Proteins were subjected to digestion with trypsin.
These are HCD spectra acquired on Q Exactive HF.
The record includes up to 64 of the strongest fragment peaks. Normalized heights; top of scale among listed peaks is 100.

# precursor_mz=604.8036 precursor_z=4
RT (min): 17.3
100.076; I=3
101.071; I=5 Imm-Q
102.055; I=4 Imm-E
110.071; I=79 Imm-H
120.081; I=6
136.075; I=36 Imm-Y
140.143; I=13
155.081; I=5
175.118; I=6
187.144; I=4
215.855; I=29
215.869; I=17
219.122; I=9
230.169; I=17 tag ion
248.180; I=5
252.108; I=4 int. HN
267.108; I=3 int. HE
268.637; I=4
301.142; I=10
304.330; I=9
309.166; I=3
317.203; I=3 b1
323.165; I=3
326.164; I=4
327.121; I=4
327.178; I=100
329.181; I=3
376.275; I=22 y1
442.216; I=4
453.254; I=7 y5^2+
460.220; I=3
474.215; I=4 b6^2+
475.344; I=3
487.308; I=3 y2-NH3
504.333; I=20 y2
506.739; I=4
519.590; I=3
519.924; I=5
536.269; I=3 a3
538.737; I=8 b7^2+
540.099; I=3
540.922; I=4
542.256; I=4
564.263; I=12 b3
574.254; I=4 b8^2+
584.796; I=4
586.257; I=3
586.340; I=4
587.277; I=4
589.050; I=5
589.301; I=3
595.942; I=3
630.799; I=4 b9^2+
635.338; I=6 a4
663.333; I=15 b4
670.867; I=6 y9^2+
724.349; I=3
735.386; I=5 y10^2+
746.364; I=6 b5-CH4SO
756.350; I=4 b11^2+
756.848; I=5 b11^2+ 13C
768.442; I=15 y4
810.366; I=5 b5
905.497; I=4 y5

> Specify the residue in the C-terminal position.
Lysine [K].

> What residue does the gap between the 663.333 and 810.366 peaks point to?
The gap comes to 147.033. The residue that fits is methionine (M) with oxidation, residue mass 147.035.

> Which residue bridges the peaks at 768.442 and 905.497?
The difference is 137.055, which corresponds to histidine (H), residue mass 137.059.

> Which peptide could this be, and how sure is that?
[+229.1629]-SC[+57.0215]SVM[+15.9949]HEALHNHYTQK[+229.1629]
How sure: firm